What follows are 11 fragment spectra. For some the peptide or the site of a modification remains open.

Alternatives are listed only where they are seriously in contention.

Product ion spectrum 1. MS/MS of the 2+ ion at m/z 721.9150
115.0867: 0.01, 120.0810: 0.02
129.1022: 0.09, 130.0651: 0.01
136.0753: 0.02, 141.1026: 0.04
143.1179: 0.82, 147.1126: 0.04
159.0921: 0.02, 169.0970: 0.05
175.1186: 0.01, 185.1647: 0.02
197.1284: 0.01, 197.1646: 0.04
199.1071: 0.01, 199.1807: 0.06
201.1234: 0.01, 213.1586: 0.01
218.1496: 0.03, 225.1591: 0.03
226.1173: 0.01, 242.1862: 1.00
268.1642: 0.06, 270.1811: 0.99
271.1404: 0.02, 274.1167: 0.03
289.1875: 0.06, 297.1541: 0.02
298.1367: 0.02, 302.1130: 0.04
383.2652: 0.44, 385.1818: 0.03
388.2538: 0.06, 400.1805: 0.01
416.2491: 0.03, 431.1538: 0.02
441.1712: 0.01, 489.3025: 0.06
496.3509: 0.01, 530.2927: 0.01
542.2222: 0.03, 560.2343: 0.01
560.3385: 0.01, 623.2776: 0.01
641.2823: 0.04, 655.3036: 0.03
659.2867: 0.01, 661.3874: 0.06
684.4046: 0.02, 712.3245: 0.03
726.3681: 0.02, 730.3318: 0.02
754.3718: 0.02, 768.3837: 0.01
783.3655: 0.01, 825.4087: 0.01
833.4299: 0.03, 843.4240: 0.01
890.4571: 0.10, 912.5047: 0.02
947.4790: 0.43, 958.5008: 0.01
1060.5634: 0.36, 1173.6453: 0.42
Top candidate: (+57.02)-IVIIGGGDTATVAAK
Confidence: 0.70
Precursor neutral mass: 1441.815 Da
Assignments: 129.1022 is y1-H2O | 143.1179 is a1 | 147.1126 is y1 | 185.1647 is VI-CO internal | 201.1234 is y2-NH3 | 213.1586 is VI internal | 218.1496 is y2 | 242.1862 is a2 | 270.1811 is b2 | 289.1875 is y3 | 383.2652 is b3 | 388.2538 is y4 | 489.3025 is y5 | 496.3509 is b4 | 560.3385 is y6 | 661.3874 is y7 | 833.4299 is y9 | 890.4571 is y10 | 947.4790 is y11 | 1060.5634 is y12 | 1173.6453 is y13

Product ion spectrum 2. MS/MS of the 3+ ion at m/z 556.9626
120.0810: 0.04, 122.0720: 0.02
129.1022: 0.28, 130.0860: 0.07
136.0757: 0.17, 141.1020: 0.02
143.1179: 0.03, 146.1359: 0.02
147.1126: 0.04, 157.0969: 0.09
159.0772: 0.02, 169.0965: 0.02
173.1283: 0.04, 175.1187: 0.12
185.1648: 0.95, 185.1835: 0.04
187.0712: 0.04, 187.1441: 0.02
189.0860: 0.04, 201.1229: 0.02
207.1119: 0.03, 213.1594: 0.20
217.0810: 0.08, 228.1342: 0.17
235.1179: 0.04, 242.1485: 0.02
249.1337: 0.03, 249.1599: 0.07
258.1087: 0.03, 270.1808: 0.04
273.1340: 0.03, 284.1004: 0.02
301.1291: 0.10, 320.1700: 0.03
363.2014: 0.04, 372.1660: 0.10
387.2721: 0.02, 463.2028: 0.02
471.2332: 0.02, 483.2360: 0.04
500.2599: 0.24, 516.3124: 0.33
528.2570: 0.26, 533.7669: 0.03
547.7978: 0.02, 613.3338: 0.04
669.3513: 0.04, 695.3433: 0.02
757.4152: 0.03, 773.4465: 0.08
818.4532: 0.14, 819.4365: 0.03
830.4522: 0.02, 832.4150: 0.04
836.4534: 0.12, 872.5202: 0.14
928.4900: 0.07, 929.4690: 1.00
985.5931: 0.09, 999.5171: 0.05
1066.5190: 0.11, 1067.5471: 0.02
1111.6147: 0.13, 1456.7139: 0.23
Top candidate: VIGVAYHPSNN(+0.98)ELVR
Confidence: 0.55
Other contenders: VIGVAYHPSN(+0.98)NELVR (0.40)
Localization is not certain.
Precursor neutral mass: 1667.866 Da
Assignments, taking the likeliest candidate: 129.1022 is GV-CO internal | 136.0757 is imm Y | 157.0969 is GV internal | 175.1187 is y1 | 185.1648 is a2 | 213.1594 is b2 | 228.1342 is GVA internal | 235.1179 is HP internal | 270.1808 is b3 | 273.1340 is YH-CO internal | 301.1291 is YH internal | 372.1660 is AYH internal | 387.2721 is y3 | 471.2332 is VAYH internal | 516.3124 is y4 | 533.7669 is y9++ | 613.3338 is y5-H2O | 832.4150 is y7 | 929.4690 is y8 | 1066.5190 is y9 | 1456.7139 is y13

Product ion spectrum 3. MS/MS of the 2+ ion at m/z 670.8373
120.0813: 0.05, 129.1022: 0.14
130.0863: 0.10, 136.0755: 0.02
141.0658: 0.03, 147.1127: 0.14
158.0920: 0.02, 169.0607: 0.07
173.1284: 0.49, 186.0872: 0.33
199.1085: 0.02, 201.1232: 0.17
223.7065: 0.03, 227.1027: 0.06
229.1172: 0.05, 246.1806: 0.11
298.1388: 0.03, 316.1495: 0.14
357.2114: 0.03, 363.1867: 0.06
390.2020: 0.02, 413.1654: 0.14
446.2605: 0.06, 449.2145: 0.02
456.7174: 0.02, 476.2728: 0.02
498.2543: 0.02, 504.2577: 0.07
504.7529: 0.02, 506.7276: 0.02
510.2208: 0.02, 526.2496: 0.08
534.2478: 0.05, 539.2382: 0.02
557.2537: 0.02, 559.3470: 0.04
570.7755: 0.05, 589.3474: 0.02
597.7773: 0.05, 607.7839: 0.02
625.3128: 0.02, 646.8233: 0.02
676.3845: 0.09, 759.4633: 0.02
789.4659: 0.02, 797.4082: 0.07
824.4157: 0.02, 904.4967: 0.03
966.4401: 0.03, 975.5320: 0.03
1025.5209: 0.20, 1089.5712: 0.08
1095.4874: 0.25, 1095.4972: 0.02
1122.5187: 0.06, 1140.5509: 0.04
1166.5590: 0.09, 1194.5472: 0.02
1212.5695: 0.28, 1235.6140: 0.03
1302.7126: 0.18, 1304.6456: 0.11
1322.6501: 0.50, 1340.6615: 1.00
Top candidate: SLDLDSIIAEVK and a potassium ion in place of a proton (+37.956 Da), position not fixed by the fragments
Confidence: 0.90
Precursor neutral mass: 1339.660 Da
Assignments: 129.1022 is y1-H2O | 130.0863 is y1-NH3 | 147.1127 is y1 | 173.1284 is a2 | 201.1232 is b2 | 246.1806 is y2 | 298.1388 is b3-H2O | 316.1495 is b3 | 357.2114 is y3-H2O | 446.2605 is y4 | 456.7174 is y8++ | 504.2577 is y9-H2O++ | 504.7529 is y9-NH3++ | 559.3470 is y5 | 570.7755 is y10++ | 759.4633 is y7 | 966.4401 is b9 | 1025.5209 is y9 | 1095.4972 is b10 | 1140.5509 is y10 | 1194.5472 is b11 | 1235.6140 is y11-H2O | 1340.6615 is precursor

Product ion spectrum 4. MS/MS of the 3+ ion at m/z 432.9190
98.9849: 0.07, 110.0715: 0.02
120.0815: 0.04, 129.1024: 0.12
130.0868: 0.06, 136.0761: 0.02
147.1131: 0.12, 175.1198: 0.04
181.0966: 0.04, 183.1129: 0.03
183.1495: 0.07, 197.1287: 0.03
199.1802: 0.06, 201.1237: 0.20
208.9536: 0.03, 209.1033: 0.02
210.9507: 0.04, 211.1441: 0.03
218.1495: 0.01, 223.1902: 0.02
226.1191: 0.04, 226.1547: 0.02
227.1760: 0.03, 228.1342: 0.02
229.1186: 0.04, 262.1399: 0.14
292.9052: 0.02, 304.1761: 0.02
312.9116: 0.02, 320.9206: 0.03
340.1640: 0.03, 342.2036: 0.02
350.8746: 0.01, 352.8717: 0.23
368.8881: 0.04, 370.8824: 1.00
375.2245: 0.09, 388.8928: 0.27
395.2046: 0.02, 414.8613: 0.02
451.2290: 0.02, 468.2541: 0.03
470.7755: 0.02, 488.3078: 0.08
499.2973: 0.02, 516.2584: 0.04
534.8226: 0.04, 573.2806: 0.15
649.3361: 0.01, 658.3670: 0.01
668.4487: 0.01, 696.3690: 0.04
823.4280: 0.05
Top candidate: DLKPQNLLIDK
Confidence: 0.90
Mods: none
Explained intensity: 28%
Precursor neutral mass: 1295.735 Da
Assignments: 129.1024 is y1-H2O | 130.0868 is y1-NH3 | 147.1131 is y1 | 201.1237 is a2 | 229.1186 is b2 | 262.1399 is y2 | 340.1640 is PQN internal | 342.2036 is LID internal | 375.2245 is y3 | 468.2541 is KPQN internal | 470.7755 is y8++ | 488.3078 is y4 | 534.8226 is y9++ | 696.3690 is b6

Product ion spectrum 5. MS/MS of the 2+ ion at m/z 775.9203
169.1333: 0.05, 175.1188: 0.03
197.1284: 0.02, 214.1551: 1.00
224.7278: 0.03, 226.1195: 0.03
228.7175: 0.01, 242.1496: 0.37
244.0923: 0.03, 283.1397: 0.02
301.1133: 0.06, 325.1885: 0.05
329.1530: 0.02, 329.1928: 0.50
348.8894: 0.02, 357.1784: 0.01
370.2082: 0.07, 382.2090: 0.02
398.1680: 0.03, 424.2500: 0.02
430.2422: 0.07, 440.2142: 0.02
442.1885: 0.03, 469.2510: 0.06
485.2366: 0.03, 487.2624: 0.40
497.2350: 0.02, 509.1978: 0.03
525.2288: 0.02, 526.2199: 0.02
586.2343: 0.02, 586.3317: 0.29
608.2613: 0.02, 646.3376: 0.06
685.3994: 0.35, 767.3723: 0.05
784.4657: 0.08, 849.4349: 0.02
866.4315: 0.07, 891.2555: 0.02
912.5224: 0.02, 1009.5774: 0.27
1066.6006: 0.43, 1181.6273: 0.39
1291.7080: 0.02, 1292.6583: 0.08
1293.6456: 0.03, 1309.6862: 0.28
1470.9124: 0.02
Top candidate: (+57.02)-ALQDGPQVVVGTPGR
Confidence: 0.60
Precursor neutral mass: 1549.826 Da
Assignments: 175.1188 is y1 | 214.1551 is a2 | 226.1195 is PQ internal | 242.1496 is b2 | 244.0923 is QD internal | 283.1397 is GPQ internal | 301.1133 is QDG internal | 325.1885 is PQV internal | 329.1928 is y3 | 357.1784 is LQD internal | 370.2082 is b3 | 382.2090 is GPQV internal | 398.1680 is QDGP internal | 430.2422 is y4 | 469.2510 is y5-H2O | 485.2366 is b4 | 487.2624 is y5 | 525.2288 is b5-NH3 | 586.3317 is y6 | 646.3376 is y13-H2O++ | 685.3994 is y7 | 767.3723 is b7 | 784.4657 is y8 | 866.4315 is b8 | 912.5224 is y9 | 1009.5774 is y10 | 1066.6006 is y11 | 1181.6273 is y12 | 1292.6583 is y13-NH3 | 1309.6862 is y13

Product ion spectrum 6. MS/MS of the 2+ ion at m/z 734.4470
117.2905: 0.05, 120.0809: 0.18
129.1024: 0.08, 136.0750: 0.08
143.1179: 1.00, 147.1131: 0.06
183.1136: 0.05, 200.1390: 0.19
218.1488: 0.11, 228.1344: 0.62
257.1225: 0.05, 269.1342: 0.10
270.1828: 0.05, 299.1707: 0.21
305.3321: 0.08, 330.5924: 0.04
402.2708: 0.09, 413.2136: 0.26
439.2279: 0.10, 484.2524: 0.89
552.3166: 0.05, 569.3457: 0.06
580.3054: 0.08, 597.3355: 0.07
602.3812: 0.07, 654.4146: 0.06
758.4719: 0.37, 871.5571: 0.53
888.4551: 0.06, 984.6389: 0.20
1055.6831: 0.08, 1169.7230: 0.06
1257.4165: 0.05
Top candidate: (+57.02)-LGANAILGVSLAIAK
Confidence: 0.75
Precursor neutral mass: 1466.879 Da
Assignments: 129.1024 is y1-H2O | 143.1179 is a1 | 147.1131 is y1 | 200.1390 is a2 | 218.1488 is y2 | 228.1344 is b2 | 257.1225 is ANA internal | 270.1828 is LGV internal | 299.1707 is b3 | 402.2708 is y4 | 413.2136 is b4 | 484.2524 is b5 | 580.3054 is b6-NH3 | 597.3355 is b6 | 602.3812 is y6 | 758.4719 is y8 | 871.5571 is y9 | 984.6389 is y10 | 1055.6831 is y11 | 1169.7230 is y12

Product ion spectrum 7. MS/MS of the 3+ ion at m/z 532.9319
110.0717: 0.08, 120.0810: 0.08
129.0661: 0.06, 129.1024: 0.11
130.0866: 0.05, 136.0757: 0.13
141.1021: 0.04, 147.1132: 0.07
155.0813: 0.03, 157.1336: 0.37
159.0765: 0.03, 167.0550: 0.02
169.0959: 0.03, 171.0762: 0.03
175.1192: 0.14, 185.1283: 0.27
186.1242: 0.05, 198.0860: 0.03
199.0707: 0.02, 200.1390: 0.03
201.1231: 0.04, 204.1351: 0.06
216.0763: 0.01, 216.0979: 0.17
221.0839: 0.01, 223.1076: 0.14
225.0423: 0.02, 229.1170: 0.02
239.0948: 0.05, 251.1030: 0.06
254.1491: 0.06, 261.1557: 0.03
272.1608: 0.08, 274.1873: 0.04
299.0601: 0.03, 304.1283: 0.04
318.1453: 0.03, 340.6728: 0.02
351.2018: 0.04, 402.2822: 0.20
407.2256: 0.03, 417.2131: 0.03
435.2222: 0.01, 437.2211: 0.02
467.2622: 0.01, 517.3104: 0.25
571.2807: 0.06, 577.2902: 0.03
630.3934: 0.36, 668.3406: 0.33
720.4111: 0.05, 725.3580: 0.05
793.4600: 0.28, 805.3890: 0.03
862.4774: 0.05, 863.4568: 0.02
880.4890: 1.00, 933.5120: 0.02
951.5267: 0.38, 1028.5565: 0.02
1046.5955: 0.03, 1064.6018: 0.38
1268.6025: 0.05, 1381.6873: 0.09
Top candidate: TNLDK(+57.02)YHPGYFGK
Confidence: 0.50
Other contenders: TNLDKYH(+57.02)PGYFGK (0.25)
Localization is not certain.
Precursor neutral mass: 1595.774 Da
Assignments, taking the likeliest candidate: 110.0717 is imm H | 120.0810 is imm F | 129.1024 is y1-H2O | 130.0866 is y1-NH3 | 136.0757 is imm Y | 147.1132 is y1 | 186.1242 is y2-H2O | 198.0860 is b2-H2O | 199.0707 is b2-NH3 | 204.1351 is y2 | 216.0979 is b2 | 318.1453 is PGY internal | 351.2018 is y3 | 571.2807 is y5 | 577.2902 is y9++ | 668.3406 is y6 | 805.3890 is y7 | 1268.6025 is y10 | 1381.6873 is y11

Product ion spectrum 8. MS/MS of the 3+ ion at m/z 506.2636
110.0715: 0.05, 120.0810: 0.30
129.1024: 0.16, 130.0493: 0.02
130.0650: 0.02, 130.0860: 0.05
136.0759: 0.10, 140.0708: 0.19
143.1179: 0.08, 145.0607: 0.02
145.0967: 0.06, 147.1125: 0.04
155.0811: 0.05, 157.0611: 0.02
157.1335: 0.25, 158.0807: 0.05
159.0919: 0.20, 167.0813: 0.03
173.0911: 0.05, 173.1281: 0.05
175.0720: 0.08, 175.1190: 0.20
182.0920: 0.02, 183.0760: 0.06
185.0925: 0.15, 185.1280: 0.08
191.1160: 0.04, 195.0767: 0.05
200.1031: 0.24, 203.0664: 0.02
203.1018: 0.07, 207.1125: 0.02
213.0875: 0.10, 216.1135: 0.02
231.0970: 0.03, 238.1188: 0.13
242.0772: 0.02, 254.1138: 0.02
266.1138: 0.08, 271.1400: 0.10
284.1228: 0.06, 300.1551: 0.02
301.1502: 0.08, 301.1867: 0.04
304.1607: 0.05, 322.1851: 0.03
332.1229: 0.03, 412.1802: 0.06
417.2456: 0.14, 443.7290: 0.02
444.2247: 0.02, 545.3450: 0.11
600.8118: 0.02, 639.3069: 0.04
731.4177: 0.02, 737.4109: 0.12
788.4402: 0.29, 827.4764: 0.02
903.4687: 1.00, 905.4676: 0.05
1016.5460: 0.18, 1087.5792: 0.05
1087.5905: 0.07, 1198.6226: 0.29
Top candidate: ETAQAIN(+0.98)GWKLER
Confidence: 0.99
Mods: deamidation on N7
Explained intensity: 63%
Precursor neutral mass: 1515.769 Da
Assignments: 145.0967 is TA-CO internal | 155.0811 is TA-H2O internal | 157.1335 is AI-CO internal | 159.0919 is imm W | 173.0911 is TA internal | 175.1190 is y1 | 185.1280 is AI internal | 200.1031 is AQ internal | 203.1018 is a2 | 213.0875 is b2-H2O | 231.0970 is b2 | 271.1400 is AQA internal | 284.1228 is b3-H2O | 300.1551 is AIN(+0.98) internal | 301.1502 is TAQ internal | 304.1607 is y2 | 412.1802 is b4-H2O | 417.2456 is y3 | 443.7290 is y7-NH3++ | 545.3450 is y4 | 731.4177 is y5 | 788.4402 is y6 | 903.4687 is y7 | 1016.5460 is y8 | 1087.5905 is y9 | 1198.6226 is y10-NH3

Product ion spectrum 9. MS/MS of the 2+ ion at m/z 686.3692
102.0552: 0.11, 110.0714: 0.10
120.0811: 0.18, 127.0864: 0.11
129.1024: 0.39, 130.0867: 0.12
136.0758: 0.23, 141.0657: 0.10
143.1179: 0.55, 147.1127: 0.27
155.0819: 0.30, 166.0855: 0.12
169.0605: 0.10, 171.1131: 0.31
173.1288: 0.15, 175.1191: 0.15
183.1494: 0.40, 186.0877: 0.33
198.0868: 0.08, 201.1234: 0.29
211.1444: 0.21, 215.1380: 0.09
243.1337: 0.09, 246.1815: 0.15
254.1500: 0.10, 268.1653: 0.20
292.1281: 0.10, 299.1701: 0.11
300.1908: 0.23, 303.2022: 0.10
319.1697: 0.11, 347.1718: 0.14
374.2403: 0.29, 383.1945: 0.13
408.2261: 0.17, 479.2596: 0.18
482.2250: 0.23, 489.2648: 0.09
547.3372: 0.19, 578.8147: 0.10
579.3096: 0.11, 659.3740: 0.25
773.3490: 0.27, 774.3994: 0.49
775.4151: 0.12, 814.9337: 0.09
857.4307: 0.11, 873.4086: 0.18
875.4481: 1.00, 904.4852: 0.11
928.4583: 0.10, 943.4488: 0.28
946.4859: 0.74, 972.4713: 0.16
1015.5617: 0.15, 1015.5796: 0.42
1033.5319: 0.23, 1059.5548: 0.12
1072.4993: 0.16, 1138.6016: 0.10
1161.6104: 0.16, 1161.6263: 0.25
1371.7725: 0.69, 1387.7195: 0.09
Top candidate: GTGPLATN(+0.98)GIDAGVK
Confidence: 0.90
Mods: deamidation on N8
Explained intensity: 36%
Precursor neutral mass: 1370.724 Da
Assignments: 129.1024 is y1-H2O | 130.0867 is y1-NH3 | 141.0657 is b2-H2O | 147.1127 is y1 | 198.0868 is b3-H2O | 246.1815 is y2 | 268.1653 is GPL internal | 303.2022 is y3 | 374.2403 is y4 | 408.2261 is b5-H2O | 479.2596 is b6-H2O | 489.2648 is y5 | 578.8147 is y12++ | 659.3740 is y7 | 774.3994 is y8 | 857.4307 is y9-H2O | 875.4481 is y9 | 946.4859 is y10 | 1138.6016 is y12-H2O

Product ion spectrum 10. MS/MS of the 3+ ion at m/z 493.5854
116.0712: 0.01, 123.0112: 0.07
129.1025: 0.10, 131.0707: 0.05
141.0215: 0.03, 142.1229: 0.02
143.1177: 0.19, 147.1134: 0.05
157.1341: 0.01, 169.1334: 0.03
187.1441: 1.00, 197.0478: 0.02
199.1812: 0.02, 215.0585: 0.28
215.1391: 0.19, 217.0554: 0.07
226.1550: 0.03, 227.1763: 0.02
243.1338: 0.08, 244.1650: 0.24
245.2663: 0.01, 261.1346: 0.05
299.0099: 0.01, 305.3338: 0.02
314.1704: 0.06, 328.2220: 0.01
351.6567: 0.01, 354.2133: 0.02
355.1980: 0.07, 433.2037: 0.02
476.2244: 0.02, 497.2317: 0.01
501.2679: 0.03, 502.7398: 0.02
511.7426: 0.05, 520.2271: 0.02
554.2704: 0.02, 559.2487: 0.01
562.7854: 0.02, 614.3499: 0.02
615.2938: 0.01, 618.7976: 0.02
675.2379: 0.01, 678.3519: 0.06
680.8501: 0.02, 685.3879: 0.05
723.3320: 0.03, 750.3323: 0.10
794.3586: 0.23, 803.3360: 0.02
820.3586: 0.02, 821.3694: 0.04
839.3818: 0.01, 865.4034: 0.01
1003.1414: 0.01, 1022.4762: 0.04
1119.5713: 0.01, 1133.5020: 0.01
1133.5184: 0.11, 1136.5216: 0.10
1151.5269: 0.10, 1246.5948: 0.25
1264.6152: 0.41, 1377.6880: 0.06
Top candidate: TLLEAIDAIEQPK + a calcium ion in place of two protons (+37.947 Da) (site open)
Confidence: 0.90
Precursor neutral mass: 1477.734 Da
Assignments: 129.1025 is y1-H2O | 147.1134 is y1 | 187.1441 is a2 | 199.1812 is LL-CO internal | 215.1391 is b2 | 226.1550 is y2-H2O | 227.1763 is LL internal | 243.1338 is LE internal | 244.1650 is y2 | 314.1704 is LEA internal | 328.2220 is b3 | 354.2133 is y3-H2O | 355.1980 is y3-NH3 | 476.2244 is y8++ | 501.2679 is y4 | 502.7398 is y9-H2O++ | 511.7426 is y9++ | 614.3499 is y5 | 685.3879 is y6 | 794.3586 is b7 | 820.3586 is y7-H2O | 865.4034 is b8 | 1022.4762 is y9 | 1133.5184 is y10-H2O | 1151.5269 is y10 | 1246.5948 is y11-H2O | 1264.6152 is y11 | 1377.6880 is y12

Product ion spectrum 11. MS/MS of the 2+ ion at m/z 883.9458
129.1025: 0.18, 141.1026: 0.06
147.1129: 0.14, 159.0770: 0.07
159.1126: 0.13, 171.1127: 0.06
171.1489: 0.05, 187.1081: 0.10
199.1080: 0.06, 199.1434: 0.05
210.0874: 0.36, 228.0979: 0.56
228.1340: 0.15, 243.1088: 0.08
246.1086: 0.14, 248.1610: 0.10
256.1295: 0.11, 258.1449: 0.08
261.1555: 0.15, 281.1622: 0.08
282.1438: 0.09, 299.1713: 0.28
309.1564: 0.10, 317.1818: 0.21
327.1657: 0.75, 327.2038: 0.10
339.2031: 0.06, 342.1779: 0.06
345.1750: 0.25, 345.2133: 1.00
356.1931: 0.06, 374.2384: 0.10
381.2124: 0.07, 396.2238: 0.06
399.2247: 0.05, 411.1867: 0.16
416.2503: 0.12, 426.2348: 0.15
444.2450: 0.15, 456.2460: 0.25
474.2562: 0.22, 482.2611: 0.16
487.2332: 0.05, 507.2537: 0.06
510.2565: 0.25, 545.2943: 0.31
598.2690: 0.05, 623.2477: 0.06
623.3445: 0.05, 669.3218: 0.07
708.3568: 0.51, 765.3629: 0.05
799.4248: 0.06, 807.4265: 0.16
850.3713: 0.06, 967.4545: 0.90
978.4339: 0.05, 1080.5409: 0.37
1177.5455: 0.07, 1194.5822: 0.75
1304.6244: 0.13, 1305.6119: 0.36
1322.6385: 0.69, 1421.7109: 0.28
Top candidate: ASSVVQNIC(+57.02)VYAEPTK selected as M+1
Confidence: 0.99
Mods: carbamidomethylation on C9
Explained intensity: 79%
Precursor neutral mass: 1765.877 Da (M+1 peak)
Assignments: 129.1025 is y1-H2O | 147.1129 is y1 | 159.0770 is b2 | 159.1126 is SV-CO internal | 171.1127 is PT-CO internal | 171.1489 is VV-CO internal | 187.1081 is SV internal | 199.1080 is PT internal | 199.1434 is VV internal | 228.0979 is b3-H2O | 228.1340 is VQ internal | 243.1088 is QN internal | 246.1086 is b3 | 248.1610 is y2 | 317.1818 is a4 | 327.1657 is b4-H2O | 327.2038 is y3-H2O | 342.1779 is VQN internal | 345.1750 is b4 | 345.2133 is y3 | 356.1931 is QNI internal | 416.2503 is a5 | 426.2348 is b5-H2O | 444.2450 is b5 | 456.2460 is y4-H2O | 474.2562 is y4 | 487.2332 is NIC(+57.02)V internal | 545.2943 is y5 | 669.3218 is b7-NH3 | 708.3568 is y6 | 799.4248 is b8 | 807.4265 is y7 | 967.4545 is y8 | 1080.5409 is y9 | 1194.5822 is y10 | 1304.6244 is y11-H2O | 1305.6119 is y11-NH3 | 1322.6385 is y11 | 1421.7109 is y12

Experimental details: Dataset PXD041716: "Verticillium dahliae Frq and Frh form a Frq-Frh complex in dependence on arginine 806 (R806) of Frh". The material is from Verticillium dahliae JR2. Enzymatic digestion was performed using trypsin. Analysis was carried out on Q Exactive HF. Multiply charged fragments may be listed at their singly charged m/z, since the data were charge-deconvoluted.